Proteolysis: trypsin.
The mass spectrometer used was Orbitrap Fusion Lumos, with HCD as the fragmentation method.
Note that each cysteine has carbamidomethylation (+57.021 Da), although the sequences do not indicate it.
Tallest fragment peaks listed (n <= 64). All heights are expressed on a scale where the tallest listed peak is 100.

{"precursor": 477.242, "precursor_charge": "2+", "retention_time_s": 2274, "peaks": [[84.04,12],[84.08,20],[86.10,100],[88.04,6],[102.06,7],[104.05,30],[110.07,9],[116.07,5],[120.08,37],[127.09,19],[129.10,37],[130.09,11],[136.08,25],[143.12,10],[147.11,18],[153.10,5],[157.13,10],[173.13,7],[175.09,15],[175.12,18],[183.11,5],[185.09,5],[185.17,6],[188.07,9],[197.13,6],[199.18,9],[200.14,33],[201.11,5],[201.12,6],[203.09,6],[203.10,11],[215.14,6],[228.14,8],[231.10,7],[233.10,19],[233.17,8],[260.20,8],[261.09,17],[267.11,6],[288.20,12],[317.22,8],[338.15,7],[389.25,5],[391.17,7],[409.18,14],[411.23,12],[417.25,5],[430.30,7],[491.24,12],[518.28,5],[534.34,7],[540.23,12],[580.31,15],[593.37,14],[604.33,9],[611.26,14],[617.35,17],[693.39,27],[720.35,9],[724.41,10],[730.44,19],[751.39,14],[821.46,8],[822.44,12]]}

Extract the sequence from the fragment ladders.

Precursor (2+) at m/z 477.242: neutral mass 952.469 Da.

y series, read from the C-terminus, beginning at water plus a proton (19.018):
y1 175.12: +156.10 = R
y2 288.20: +113.08 = L/I
y3 417.25: +129.05 = E
y4 580.31: +163.06 = Y
y5 693.39: +113.08 = L/I
y6 822.44: +129.05 = E
What remains between the final y ion and the whole peptide (MH+)? 131.04 = M

Calculated mass 952.469 Da; matched peptide MELYELR. The ladders do not distinguish L from I.

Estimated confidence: probable, 95%
Interpreted peaks:
84.04  Imm-E-H2O
86.10  Imm-L/I
102.06  Imm-E
104.05  Imm-M
136.08  Imm-Y
175.12  y1
233.10  a2
261.09  b2
288.20  y2
417.25  y3
580.31  y4
693.39  y5
822.44  y6